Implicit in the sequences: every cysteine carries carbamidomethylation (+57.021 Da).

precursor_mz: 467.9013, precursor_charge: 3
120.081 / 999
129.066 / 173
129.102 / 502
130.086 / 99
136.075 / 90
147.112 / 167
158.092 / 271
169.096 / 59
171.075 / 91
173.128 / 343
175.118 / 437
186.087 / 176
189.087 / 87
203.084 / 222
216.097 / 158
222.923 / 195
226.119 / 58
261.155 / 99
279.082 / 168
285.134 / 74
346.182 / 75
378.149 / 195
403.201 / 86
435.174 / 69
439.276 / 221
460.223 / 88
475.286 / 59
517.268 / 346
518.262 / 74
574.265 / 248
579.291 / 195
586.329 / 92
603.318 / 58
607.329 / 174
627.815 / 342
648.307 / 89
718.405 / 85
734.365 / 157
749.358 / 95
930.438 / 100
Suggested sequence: FPARPGTTGGGGGGGR 0.95
Molecular formula: C58H92N22O19 | Precursor mass error: -6.3 ppm
Ion assignments:
120.081 / 999 (imm F)
129.066 / 173 (?)
129.102 / 502 (?)
130.086 / 99 (?)
136.075 / 90 (?)
147.112 / 167 (?)
158.092 / 271 (y1-NH3)
169.096 / 59 (?)
171.075 / 91 (?)
173.128 / 343 (?)
175.118 / 437 (y1)
186.087 / 176 (?)
189.087 / 87 (?)
203.084 / 222 (?)
216.097 / 158 (int TGG)
222.923 / 195 (?)
226.119 / 58 (?)
261.155 / 99 (?)
279.082 / 168 (?)
285.134 / 74 (?)
346.182 / 75 (y4)
378.149 / 195 (?)
403.201 / 86 (y5)
435.174 / 69 (?)
439.276 / 221 (?)
460.223 / 88 (y6)
475.286 / 59 (?)
517.268 / 346 (?)
518.262 / 74 (?)
574.265 / 248 (y8)
579.291 / 195 (y14²⁺)
586.329 / 92 (?)
603.318 / 58 (?)
607.329 / 174 (?)
627.815 / 342 (y15²⁺)
648.307 / 89 (?)
718.405 / 85 (?)
734.365 / 157 (?)
749.358 / 95 (?)
930.438 / 100 (y12)

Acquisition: The sample under study is from Mus musculus. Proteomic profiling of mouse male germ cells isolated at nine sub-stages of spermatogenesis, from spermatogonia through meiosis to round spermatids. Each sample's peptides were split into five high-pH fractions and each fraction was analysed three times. Experimental condition: material: male germ cells; fraction: fraction 5. The enzyme used for digestion was trypsin. The instrument in this experiment was Q Exactive HF; ions were fragmented by HCD.